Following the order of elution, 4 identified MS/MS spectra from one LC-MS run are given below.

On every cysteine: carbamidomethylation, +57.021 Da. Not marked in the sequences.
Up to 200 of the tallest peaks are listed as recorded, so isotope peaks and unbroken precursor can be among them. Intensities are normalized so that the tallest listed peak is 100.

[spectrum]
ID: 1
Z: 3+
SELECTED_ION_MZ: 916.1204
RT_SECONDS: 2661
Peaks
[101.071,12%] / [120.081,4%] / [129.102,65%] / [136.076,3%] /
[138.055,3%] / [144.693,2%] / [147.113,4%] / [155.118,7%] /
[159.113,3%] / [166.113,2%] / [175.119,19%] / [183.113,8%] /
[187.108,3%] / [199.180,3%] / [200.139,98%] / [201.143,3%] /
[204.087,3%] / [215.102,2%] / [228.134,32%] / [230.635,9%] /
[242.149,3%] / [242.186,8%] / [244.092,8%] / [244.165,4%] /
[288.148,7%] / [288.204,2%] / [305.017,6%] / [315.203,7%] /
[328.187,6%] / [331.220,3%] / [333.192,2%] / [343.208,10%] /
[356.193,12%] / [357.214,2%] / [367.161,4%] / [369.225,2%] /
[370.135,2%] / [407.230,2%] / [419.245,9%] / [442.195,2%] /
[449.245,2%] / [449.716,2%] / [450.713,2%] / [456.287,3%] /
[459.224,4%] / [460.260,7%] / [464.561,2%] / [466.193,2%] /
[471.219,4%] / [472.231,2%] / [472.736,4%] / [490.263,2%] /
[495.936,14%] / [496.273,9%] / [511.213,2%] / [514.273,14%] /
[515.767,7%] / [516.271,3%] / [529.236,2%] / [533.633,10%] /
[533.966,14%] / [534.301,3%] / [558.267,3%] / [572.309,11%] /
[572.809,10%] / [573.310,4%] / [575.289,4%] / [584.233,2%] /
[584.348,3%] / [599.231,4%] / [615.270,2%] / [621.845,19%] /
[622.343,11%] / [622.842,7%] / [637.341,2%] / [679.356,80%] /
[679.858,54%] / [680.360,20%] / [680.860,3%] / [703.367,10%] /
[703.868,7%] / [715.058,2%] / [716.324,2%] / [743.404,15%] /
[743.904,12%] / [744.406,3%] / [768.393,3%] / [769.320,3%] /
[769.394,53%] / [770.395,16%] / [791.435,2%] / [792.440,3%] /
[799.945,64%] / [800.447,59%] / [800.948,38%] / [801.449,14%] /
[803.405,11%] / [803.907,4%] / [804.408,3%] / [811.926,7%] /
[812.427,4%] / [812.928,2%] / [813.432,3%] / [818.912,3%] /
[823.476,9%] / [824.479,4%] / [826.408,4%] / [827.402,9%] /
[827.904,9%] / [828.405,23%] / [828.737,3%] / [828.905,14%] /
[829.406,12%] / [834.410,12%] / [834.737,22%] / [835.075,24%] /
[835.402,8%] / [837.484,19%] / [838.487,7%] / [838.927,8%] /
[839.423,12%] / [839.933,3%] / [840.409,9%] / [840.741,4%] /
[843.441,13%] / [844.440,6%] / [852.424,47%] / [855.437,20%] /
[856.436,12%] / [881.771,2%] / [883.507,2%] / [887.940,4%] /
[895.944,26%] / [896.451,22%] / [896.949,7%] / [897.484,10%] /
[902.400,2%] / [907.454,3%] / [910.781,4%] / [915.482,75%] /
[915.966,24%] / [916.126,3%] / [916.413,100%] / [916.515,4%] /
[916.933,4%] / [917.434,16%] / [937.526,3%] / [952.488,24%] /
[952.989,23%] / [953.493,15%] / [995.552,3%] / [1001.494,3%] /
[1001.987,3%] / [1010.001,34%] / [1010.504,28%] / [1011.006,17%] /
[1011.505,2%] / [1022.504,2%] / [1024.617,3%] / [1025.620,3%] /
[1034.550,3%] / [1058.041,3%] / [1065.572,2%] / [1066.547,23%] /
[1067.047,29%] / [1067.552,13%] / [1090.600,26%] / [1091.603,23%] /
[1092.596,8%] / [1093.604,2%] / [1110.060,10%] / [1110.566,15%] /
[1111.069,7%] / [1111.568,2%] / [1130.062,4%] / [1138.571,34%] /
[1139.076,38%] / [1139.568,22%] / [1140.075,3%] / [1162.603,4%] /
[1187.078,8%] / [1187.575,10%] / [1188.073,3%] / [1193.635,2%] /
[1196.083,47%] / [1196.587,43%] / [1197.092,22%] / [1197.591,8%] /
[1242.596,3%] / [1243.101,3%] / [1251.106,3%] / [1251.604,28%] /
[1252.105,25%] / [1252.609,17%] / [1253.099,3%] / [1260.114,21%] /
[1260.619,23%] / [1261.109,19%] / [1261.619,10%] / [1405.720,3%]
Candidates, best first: {"NIQDGSLDLNAAESGVQHKPSAPQGGR": 0.99}
Modified residues: none
Formula: C113H184N38O42
Peak annotations:
- 101.071: immonium Q
- 175.119: y1
- 200.139: a2
- 201.143: a2 isotope
- 228.134: b2
- 242.149: int(IQ)
- 244.092: int(QD)
- 356.193: b3
- 449.245: y9++
- 471.219: b4
- 511.213: b5-NH3
- 514.273: y5
- 615.270: b6
- 703.367: y14++
- 703.868: y14++ isotope
- 769.394: y8
- 770.395: y8 isotope
- 803.405: y16++
- 803.907: y16++ isotope
- 804.408: y16++ 2nd isotope
- 838.927: y17++
- 839.423: y17++ isotope
- 840.409: y25+++
- 840.741: y25+++ isotope
- 895.944: y18++
- 896.451: y18++ isotope
- 896.949: y18++ 2nd isotope
- 897.484: y9
- 916.126: parent+++
- 952.488: y19++
- 952.989: y19++ isotope
- 953.493: y19++ 2nd isotope
- 1001.494: y20-NH3++
- 1001.987: y20-NH3++ isotope
- 1010.001: y20++
- 1010.504: y20++ isotope
- 1011.006: y20++ 2nd isotope
- 1011.505: y20++ 3rd isotope
- 1034.550: y10
- 1058.041: y21-NH3++
- 1066.547: y21++
- 1067.047: y21++ isotope
- 1067.552: y21++ 2nd isotope
- 1110.060: y22++
- 1110.566: y22++ isotope
- 1111.069: y22++ 2nd isotope
- 1111.568: y22++ 3rd isotope
- 1130.062: y23-NH3++
- 1138.571: y23++
- 1139.076: y23++ isotope
- 1139.568: y23++ 2nd isotope
- 1140.075: y23++ 3rd isotope
- 1162.603: y11
- 1187.078: y24-H2O++
- 1187.575: y24-H2O++ isotope
- 1188.073: y24-H2O++ 2nd isotope
- 1196.083: y24++
- 1196.587: y24++ isotope
- 1197.092: y24++ 2nd isotope
- 1197.591: y24++ 3rd isotope
- 1251.106: y25-H2O++
- 1251.604: y25-NH3++
- 1252.105: y25-NH3++ isotope
- 1252.609: y25-NH3++ 2nd isotope
- 1260.114: y25++
- 1260.619: y25++ isotope
- 1405.720: y14

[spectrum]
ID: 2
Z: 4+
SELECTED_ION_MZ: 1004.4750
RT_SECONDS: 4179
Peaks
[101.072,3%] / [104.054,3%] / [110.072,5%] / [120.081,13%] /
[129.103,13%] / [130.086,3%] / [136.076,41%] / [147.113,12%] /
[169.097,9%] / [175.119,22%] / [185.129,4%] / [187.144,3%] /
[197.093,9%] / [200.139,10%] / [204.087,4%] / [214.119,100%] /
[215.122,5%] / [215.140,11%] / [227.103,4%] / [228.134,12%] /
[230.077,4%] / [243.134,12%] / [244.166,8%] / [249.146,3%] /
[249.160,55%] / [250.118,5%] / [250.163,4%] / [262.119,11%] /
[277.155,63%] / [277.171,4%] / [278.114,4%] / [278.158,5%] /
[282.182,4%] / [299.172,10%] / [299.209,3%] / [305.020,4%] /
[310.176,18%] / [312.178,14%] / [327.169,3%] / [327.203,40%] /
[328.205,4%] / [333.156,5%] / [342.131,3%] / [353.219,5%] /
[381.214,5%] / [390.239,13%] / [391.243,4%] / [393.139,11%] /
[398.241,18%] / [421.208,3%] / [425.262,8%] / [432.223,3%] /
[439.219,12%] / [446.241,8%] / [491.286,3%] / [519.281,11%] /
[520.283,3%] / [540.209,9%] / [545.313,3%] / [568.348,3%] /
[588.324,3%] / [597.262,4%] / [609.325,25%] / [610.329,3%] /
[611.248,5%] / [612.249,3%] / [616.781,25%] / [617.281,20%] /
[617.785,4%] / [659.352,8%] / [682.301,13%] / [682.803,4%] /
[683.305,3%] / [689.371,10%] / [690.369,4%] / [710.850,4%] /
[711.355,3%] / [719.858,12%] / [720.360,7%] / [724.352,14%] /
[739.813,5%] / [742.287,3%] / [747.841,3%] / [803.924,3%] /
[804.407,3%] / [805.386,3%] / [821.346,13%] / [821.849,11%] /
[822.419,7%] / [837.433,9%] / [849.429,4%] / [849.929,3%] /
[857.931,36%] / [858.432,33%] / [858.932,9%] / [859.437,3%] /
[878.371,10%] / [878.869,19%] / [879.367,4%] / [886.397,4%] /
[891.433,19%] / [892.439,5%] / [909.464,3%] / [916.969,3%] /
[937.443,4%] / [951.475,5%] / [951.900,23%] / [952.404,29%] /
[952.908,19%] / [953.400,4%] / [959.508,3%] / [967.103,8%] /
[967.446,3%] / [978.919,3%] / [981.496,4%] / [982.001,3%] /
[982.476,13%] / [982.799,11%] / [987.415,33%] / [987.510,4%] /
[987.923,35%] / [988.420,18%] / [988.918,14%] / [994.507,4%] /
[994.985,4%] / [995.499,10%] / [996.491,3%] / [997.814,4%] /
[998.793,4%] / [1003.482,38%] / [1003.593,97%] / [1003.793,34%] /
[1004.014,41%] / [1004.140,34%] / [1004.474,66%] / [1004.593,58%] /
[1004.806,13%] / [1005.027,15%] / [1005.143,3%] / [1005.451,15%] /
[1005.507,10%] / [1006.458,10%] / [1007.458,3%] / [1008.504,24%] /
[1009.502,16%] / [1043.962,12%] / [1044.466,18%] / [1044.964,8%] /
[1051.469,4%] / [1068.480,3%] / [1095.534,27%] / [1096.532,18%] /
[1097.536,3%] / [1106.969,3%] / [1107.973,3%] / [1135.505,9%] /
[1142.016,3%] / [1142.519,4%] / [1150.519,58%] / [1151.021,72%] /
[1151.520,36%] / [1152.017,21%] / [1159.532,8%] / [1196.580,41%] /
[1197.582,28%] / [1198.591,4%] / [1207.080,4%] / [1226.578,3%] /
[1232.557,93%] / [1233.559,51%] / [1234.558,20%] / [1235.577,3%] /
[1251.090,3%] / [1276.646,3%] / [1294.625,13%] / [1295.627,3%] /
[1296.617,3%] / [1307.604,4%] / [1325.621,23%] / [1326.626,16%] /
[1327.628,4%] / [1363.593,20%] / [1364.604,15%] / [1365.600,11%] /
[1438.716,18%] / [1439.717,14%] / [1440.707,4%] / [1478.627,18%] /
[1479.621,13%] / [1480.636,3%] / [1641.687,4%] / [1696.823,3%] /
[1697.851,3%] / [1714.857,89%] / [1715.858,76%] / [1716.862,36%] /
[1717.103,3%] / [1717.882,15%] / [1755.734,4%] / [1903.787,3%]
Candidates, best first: {"[Acetyl]-LVATNLFGRGMDIERVNIAFNYDMPEDSDTYLHR": 0.90}
Modified residues: acetylation on the N-terminus
Formula: C176H268N48O56S2
Peak annotations:
- 104.054: immonium M
- 110.072: immonium H
- 120.081: immonium F
- 136.076: immonium Y
- 175.119: y1
- 299.172: int(NIA)
- 312.178: y2
- 327.203: int(VNI)
- 328.205: int(VNI) isotope
- 333.156: int(AFN)
- 342.131: int(PED)
- 393.139: int(NYD)
- 398.241: int(VNIA)
- 425.262: y3
- 432.223: int(NLFG)
- 446.241: int(NIAF)
- 540.209: int(FNYD)
- 588.324: y4
- 616.781: y10++
- 617.281: y10++ isotope
- 617.785: y10++ 2nd isotope
- 682.301: y11++
- 682.803: y11++ isotope
- 683.305: y11++ 2nd isotope
- 689.371: y5
- 690.369: y5 isotope
- 739.813: y12++
- 804.407: y6
- 821.346: y13++
- 821.849: y13++ isotope
- 878.371: y14++
- 878.869: y14++ isotope
- 879.367: y14++ 2nd isotope
- 891.433: y7
- 892.439: y7 isotope
- 951.900: y15++
- 952.404: y15++ isotope
- 952.908: y15++ 2nd isotope
- 987.415: y16++
- 987.923: y16++ isotope
- 988.420: y16++ 2nd isotope
- 988.918: y16++ 3rd isotope
- 1043.962: y17++
- 1044.466: y17++ isotope
- 1044.964: y17++ 2nd isotope
- 1135.505: y9
- 1142.016: y19-NH3++
- 1142.519: y19-NH3++ isotope
- 1150.519: y19++
- 1151.021: y19++ isotope
- 1151.520: y19++ 2nd isotope
- 1152.017: y19++ 3rd isotope
- 1232.557: y10
- 1233.559: y10 isotope
- 1234.558: y10 2nd isotope
- 1363.593: y11
- 1364.604: y11 isotope
- 1365.600: y11 2nd isotope
- 1478.627: y12
- 1479.621: y12 isotope
- 1480.636: y12 2nd isotope
- 1641.687: y13
- 1755.734: y14

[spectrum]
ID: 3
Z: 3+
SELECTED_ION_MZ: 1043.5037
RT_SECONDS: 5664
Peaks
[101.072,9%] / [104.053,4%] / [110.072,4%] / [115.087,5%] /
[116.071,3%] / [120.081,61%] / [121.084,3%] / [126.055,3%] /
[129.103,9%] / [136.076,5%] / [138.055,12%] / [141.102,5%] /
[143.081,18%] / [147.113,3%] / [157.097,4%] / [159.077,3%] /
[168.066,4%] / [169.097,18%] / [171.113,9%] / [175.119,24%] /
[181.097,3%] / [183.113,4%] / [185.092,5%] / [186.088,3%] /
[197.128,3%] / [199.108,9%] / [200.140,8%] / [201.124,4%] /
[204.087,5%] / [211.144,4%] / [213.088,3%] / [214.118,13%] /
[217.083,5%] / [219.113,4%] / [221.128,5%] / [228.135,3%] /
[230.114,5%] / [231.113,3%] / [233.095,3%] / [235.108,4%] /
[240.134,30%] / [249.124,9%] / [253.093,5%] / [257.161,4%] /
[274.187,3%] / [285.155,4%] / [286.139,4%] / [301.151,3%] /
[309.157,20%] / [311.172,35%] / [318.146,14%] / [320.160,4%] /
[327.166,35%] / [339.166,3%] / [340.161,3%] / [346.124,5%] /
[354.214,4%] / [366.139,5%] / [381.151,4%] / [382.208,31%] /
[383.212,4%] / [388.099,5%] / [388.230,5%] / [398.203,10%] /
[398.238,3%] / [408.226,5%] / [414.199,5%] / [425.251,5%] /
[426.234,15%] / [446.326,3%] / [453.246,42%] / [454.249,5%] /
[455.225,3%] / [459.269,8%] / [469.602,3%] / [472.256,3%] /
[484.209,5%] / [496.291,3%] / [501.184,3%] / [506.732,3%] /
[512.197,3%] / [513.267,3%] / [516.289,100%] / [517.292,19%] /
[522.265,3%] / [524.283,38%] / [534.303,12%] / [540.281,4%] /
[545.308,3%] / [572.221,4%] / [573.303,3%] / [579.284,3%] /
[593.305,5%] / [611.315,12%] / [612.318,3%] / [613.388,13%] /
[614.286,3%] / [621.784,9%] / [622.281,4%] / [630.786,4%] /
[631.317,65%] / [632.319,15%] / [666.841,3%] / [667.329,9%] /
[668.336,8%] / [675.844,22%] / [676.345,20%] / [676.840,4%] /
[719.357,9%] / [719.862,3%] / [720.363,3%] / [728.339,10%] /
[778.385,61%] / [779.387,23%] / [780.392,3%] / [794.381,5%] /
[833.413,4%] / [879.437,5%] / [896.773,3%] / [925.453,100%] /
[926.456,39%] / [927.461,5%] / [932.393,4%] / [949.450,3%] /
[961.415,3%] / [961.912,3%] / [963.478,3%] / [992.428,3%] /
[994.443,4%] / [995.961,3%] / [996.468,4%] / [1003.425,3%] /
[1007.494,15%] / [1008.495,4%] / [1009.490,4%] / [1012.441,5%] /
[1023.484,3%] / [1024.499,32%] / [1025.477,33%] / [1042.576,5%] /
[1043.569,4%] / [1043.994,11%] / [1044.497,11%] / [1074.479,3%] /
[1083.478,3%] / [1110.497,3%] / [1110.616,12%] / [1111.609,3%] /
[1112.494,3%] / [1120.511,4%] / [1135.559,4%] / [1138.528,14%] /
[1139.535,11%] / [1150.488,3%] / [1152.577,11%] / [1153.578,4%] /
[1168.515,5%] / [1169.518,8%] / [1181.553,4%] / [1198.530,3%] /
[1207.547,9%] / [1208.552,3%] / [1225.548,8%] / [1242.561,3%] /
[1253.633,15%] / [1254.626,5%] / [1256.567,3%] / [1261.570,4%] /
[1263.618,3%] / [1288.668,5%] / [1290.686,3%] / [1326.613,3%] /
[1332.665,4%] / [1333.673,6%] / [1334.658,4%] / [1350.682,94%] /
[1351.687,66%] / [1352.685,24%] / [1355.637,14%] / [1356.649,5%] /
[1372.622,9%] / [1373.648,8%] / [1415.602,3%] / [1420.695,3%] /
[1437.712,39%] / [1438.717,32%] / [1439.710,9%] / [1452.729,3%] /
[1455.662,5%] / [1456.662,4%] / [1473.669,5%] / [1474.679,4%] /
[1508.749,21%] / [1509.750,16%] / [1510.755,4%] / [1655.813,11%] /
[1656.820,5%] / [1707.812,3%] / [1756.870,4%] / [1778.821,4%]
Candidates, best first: {"AAAPAAASGPNQMSFTFASPTQVFFN[Deamidated]GANVR": 0.99}
Modified residues: deamidation on N26
Formula: C139H206N38O43S
Peak annotations:
- 101.072: immonium Q
- 104.053: immonium M
- 115.087: a2
- 120.081: immonium F
- 121.084: immonium F isotope
- 141.102: int(AP-CO)
- 143.081: b2
- 157.097: int(SP-CO)
- 159.077: int(AS)
- 169.097: int(AP)
- 171.113: int(PT-CO)
- 175.119: y1
- 181.097: int(PT-H2O)
- 185.092: int(SP)
- 186.088: int(AN)
- 199.108: int(PT)
- 200.140: int(QV-CO)
- 214.118: b3
- 219.113: int(FA)
- 221.128: int(FT-CO)
- 228.135: int(QV)
- 230.114: int(TQ)
- 231.113: int(FT-H2O)
- 235.108: int(SF)
- 240.134: int(AAP)
- 249.124: int(FT)
- 257.161: y2-NH3
- 274.187: y2
- 285.155: int(ANV)
- 286.139: int(SPT)
- 301.151: int(AAAS)
- 309.157: int(PTQ-H2O)
- 311.172: b4
- 320.160: int(TFA)
- 327.166: int(PTQ)
- 340.161: int(PNQ)
- 354.214: a5
- 382.208: b5
- 383.212: b5 isotope
- 388.230: y3
- 398.203: int(PAAAS)
- 414.199: int(SPTQ)
- 425.251: a6
- 426.234: int(PTQV)
- 453.246: b6
- 454.249: b6 isotope
- 455.225: int(PAAASG)
- 459.269: y4
- 496.291: a7
- 516.289: y5
- 517.292: y5 isotope
- 524.283: b7
- 573.303: int(PTQVF)
- 593.305: b8-H2O
- 611.315: b8
- 612.318: b8 isotope
- 614.286: y6-NH3
- 631.317: y6
- 632.319: y6 isotope
- 666.841: y12-H2O++
- 667.329: y12-NH3++
- 675.844: y12++
- 676.345: y12++ isotope
- 719.357: y13++
- 719.862: y13++ isotope
- 720.363: y13++ 2nd isotope
- 778.385: y7
- 779.387: y7 isotope
- 780.392: y7 2nd isotope
- 879.437: b11
- 925.453: y8
- 926.456: y8 isotope
- 927.461: y8 2nd isotope
- 1007.494: b12
- 1008.495: b12 isotope
- 1009.490: b12 2nd isotope
- 1120.511: b13-H2O
- 1135.559: y10-NH3
- 1138.528: b13
- 1139.535: b13 isotope
- 1152.577: y10
- 1153.578: y10 isotope
- 1207.547: b14-H2O
- 1208.552: b14-H2O isotope
- 1253.633: y11
- 1254.626: y11 isotope
- 1332.665: y12-H2O
- 1350.682: y12
- 1351.687: y12 isotope
- 1352.685: y12 2nd isotope
- 1372.622: b15
- 1420.695: y13-NH3
- 1437.712: y13
- 1438.717: y13 isotope
- 1439.710: y13 2nd isotope
- 1455.662: b16-H2O
- 1456.662: b16-H2O isotope
- 1473.669: b16
- 1474.679: b16 isotope
- 1508.749: y14
- 1509.750: y14 isotope
- 1510.755: y14 2nd isotope
- 1655.813: y15
- 1656.820: y15 isotope
- 1756.870: y16
- 1778.821: b19

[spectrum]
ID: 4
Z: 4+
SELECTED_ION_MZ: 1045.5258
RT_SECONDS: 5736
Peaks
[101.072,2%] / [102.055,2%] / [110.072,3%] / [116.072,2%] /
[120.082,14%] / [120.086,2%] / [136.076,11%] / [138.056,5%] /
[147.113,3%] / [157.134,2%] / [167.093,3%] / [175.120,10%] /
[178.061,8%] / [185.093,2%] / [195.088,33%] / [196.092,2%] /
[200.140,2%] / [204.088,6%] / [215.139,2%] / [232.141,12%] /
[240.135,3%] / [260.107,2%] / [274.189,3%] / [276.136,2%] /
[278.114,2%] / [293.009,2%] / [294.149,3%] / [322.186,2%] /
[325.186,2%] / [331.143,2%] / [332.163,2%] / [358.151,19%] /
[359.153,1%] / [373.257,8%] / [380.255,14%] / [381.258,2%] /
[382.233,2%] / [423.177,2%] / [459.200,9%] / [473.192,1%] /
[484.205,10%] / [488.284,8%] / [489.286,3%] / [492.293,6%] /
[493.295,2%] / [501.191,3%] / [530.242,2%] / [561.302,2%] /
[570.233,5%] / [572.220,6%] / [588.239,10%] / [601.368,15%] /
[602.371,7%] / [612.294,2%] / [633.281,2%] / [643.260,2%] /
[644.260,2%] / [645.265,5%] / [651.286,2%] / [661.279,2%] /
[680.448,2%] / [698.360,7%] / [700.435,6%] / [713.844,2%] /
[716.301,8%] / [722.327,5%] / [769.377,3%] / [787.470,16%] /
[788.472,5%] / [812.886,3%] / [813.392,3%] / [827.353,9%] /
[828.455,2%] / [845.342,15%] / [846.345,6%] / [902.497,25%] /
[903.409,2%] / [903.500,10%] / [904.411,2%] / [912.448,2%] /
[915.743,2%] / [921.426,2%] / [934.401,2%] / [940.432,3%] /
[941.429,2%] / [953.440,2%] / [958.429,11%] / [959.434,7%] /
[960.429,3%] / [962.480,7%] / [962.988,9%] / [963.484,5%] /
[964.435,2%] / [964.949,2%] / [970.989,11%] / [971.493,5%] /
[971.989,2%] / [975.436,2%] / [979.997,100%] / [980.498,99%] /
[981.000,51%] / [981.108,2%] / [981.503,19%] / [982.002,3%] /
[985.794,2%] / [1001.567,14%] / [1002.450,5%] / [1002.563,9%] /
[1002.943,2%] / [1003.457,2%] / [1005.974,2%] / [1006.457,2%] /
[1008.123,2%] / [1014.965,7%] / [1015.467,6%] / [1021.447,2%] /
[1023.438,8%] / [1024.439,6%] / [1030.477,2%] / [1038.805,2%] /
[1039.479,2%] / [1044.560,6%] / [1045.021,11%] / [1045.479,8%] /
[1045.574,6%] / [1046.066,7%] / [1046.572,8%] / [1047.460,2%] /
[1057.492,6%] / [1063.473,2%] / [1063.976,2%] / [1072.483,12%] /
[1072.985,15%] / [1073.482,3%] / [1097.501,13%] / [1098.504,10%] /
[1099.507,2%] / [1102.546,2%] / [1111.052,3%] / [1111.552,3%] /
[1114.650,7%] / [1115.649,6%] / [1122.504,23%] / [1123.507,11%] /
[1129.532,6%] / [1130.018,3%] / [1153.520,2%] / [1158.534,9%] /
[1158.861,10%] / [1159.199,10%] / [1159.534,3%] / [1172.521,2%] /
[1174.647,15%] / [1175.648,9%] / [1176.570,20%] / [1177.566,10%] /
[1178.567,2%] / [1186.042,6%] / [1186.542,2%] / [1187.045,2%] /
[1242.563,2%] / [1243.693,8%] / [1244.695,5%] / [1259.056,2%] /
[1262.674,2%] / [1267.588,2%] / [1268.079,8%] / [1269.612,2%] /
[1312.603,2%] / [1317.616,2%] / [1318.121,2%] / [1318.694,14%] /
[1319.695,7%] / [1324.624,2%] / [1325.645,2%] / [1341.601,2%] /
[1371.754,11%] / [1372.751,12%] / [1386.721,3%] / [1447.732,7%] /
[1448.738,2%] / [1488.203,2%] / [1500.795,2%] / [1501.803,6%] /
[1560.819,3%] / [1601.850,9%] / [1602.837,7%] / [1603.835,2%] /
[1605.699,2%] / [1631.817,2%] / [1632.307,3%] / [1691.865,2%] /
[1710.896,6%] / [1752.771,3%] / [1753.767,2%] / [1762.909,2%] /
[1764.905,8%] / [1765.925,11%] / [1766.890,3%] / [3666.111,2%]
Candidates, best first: {"LFRPDNFIFGQSGAGNNWAKGHYTEGAELVDSVLDVVR": 0.90}
Modified residues: none
Formula: C188H280N52O57
Peak annotations:
- 101.072: immonium Q
- 102.055: immonium E
- 110.072: immonium H
- 120.082: immonium F
- 136.076: immonium Y
- 175.120: y1
- 274.189: y2
- 358.151: int(GHY)
- 359.153: int(GHY) isotope
- 373.257: y3
- 459.200: int(GHYT)
- 488.284: y4
- 489.286: y4 isotope
- 601.368: y5
- 602.371: y5 isotope
- 700.435: y6
- 787.470: y7
- 788.472: y7 isotope
- 902.497: y8
- 903.500: y8 isotope
- 970.989: y18-H2O++
- 971.493: y18-H2O++ isotope
- 971.989: y18-H2O++ 2nd isotope
- 979.997: y18++
- 980.498: y18++ isotope
- 981.000: y18++ 2nd isotope
- 981.503: y18++ 3rd isotope
- 1001.567: y9
- 1002.563: y9 isotope
- 1102.546: b20-NH3++
- 1111.052: b20++
- 1111.552: b20++ isotope
- 1114.650: y10
- 1115.649: y10 isotope
- 1243.693: y11
- 1244.695: y11 isotope
- 1269.612: b35+++
- 1371.754: y13
- 1372.751: y13 isotope
- 1500.795: y14
- 1601.850: y15
- 1764.905: y16

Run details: The biological source of the sample is Homo sapiens. Sample details: material: kidney tissue; method: LC-MS/MS, Q Exactive HF. Tandem mass spectra were obtained by HCD.